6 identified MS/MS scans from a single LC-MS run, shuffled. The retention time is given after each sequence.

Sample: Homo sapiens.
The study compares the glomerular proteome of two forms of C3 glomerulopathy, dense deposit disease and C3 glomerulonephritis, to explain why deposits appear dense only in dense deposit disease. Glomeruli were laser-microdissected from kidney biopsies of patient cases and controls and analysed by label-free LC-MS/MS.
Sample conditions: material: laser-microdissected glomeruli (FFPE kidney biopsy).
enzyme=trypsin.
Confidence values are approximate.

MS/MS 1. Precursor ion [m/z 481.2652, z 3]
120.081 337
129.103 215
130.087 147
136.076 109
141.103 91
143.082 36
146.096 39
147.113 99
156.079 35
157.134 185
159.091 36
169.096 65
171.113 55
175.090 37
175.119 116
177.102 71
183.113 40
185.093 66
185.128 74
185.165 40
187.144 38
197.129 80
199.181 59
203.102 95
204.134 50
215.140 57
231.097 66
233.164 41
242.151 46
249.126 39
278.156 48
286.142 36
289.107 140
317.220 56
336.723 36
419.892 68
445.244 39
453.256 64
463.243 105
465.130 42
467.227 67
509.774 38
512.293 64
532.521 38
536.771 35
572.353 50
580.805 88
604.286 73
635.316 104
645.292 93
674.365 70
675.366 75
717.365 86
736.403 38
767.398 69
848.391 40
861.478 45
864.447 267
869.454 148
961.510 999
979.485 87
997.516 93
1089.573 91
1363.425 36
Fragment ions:
  175.119 y_1 +R
  467.227 y_3 +YE
  604.286 y_4 +H
  717.365 y_5 +L
  509.774 y_8++ +STI
  1089.573 y_9 +A
  580.805 y_10++ +A
  419.892 y_11+++ +P
  185.128 b_2 +AL
  536.771 y_9-NH3++
  157.134 a_2
  136.076 immonium Y
ID: ALPAASTILHYER
How sure: 0.99
RT: 42.6 min

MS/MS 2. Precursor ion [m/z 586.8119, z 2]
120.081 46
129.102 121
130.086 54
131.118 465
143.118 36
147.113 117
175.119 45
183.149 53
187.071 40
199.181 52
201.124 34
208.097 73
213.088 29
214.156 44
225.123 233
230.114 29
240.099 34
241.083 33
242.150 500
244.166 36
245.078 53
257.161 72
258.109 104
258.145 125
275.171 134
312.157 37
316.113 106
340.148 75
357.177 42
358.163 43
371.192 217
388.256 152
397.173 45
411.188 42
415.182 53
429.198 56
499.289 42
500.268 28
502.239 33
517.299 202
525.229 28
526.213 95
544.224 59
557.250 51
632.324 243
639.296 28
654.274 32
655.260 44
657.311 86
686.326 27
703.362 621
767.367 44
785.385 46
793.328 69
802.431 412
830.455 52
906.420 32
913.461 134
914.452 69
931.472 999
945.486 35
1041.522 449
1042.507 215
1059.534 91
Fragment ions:
  147.113 y_1 +K
  275.171 y_2 +Q
  388.256 y_3 +L
  517.299 y_4 +E
  632.324 y_5 +D
  703.362 y_6 +A
  802.431 y_7 +V
  931.472 y_8 +E
  1059.534 y_9 +Q
  242.150 b_2 +IQ
  371.192 b_3 +E
  129.102 y_1-H2O
  130.086 y_1-NH3
  257.161 y_2-H2O
  258.145 y_2-NH3
  499.289 y_4-H2O
  500.268 y_4-NH3
  913.461 y_8-H2O
  914.452 y_8-NH3
  1041.522 y_9-H2O
  1042.507 y_9-NH3
  225.123 b_2-NH3
  639.296 b_6-NH3
  214.156 a_2
  187.071 internal AD
  230.114 internal QE-CO
  240.099 internal QE-H2O
  245.078 internal DE
  258.109 internal QE
  316.113 internal ADE
  340.148 internal DEL-H2O
  357.177 internal QEV
  358.163 internal DEL
  415.182 internal EVAD
  429.198 internal ADEL
ID: IQEVADELQK
How sure: 0.99
RT: 23.9 min

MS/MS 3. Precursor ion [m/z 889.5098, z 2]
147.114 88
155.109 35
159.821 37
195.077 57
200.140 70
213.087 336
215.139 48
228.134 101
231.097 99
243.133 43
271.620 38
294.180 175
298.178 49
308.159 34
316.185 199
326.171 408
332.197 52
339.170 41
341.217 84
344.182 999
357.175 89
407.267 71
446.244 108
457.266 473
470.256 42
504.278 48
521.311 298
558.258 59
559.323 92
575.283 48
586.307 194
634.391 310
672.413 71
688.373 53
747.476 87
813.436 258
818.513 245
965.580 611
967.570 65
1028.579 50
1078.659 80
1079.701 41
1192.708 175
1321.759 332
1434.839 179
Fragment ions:
  147.114 y_1 +K
  294.180 y_2 +F
  407.267 y_3 +L
  521.311 y_4 +N
  634.391 y_5 +I
  747.476 y_6 +I
  818.513 y_7 +A
  965.580 y_8 +F
  1078.659 y_9 +I
  1192.708 y_10 +N
  1321.759 y_11 +E
  1434.839 y_12 +L
  231.097 b_2 +[Acetyl]-ST
  344.182 b_3 +L
  457.266 b_4 +L
  586.307 b_5 +E
  813.436 b_7 +NI
  504.278 y_4-NH3
  213.087 b_2-H2O
  326.171 b_3-H2O
  316.185 a_3
  200.140 internal NI-CO
  215.139 internal TL
  228.134 internal NI
  243.133 internal LE
  332.197 internal IFA
  341.217 internal IIN
  357.175 internal LEN
ID: [Acetyl]-STLLENIFAIINLFK
How sure: 0.99
RT: 100.1 min

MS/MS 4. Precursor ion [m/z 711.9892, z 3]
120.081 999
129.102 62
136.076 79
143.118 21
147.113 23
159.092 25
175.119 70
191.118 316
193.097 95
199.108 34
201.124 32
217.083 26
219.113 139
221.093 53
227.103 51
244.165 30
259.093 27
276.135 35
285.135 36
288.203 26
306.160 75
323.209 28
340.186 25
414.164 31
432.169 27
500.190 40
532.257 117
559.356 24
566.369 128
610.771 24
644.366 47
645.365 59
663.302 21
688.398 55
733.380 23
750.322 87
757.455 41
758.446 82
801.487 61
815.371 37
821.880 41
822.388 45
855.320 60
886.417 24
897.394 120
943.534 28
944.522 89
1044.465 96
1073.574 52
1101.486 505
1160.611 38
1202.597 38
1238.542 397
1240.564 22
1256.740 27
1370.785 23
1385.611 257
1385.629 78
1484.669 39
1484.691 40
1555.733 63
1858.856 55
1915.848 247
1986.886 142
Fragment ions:
  175.119 y_1 +R
  306.160 y_2 +M
  532.257 y_4 +PE
  663.302 y_5 +M
  750.322 y_6 +S
  897.394 y_7 +F
  1044.465 y_8 +F
  1101.486 y_9 +G
  1238.542 y_10 +H
  1385.611 y_11 +F
  1484.691 y_12 +V
  1555.733 y_13 +A
  821.880 y_14++ +S
  886.417 y_15++ +E
  1858.856 y_16 +S
  1915.848 y_17 +G
  1986.886 y_18 +A
  219.113 b_2 +FA
  276.135 b_3 +G
  610.771 y_10-H2O++
  191.118 a_2
  199.108 internal PE-CO
  217.083 internal SE
  227.103 internal PE
  285.135 internal FH
  120.081 immonium F
  822.388 y_14++ iso1
ID: FAGSESAVFHGFFSMPEMR
How sure: 0.99
RT: 67.4 min

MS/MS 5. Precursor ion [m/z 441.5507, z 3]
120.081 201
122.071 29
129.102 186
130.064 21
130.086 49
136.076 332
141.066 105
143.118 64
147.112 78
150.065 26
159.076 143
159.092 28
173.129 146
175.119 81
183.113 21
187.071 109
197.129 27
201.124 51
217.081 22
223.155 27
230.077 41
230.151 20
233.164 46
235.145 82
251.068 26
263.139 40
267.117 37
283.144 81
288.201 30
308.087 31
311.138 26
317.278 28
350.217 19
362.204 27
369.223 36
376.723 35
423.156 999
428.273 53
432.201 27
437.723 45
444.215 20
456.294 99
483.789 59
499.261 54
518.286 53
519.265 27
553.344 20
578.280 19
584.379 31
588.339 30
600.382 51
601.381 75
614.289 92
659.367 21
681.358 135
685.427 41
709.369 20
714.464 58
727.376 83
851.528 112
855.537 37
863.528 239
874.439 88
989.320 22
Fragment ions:
  147.112 y_1 +K
  362.204 y_3 +NT
  499.261 y_4 +H
  614.289 y_5 +D
  727.376 y_6 +I
  874.439 y_7 +F
  437.723 y_7++
  187.071 b_2 +GE
  129.102 y_1-H2O
  130.086 y_1-NH3
  230.151 y_2-H2O
  159.076 a_2
  120.081 immonium F
  136.076 immonium Y
ID: GEVYFIDHNTK
How sure: 0.99
RT: 26.8 min

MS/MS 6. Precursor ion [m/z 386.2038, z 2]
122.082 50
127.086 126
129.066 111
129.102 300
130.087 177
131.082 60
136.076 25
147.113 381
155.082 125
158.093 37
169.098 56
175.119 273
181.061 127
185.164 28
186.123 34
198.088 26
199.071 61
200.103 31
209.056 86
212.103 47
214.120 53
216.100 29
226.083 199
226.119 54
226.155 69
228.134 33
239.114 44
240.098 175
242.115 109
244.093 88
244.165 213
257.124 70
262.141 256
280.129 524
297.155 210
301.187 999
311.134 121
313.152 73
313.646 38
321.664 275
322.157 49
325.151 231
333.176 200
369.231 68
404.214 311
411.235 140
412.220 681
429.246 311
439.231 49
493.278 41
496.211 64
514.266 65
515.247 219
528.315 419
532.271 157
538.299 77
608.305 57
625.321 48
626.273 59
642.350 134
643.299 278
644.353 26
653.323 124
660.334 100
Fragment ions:
  147.113 y_1 +K
  244.165 y_2 +P
  301.187 y_3 +G
  429.246 y_4 +Q
  528.315 y_5 +V
  642.350 y_6 +N
  244.093 b_2 +EN
  129.102 y_1-H2O
  130.087 y_1-NH3
  226.155 y_2-H2O
  411.235 y_4-H2O
  412.220 y_4-NH3
  226.083 b_2-H2O
  325.151 b_3-H2O
  216.100 a_2
  127.086 internal GP-CO
  155.082 internal GP
  186.123 internal NV-CO
  214.120 internal NV
  228.134 internal VQ
ID: ENVQGPK
How sure: 0.99
RT: 6.7 min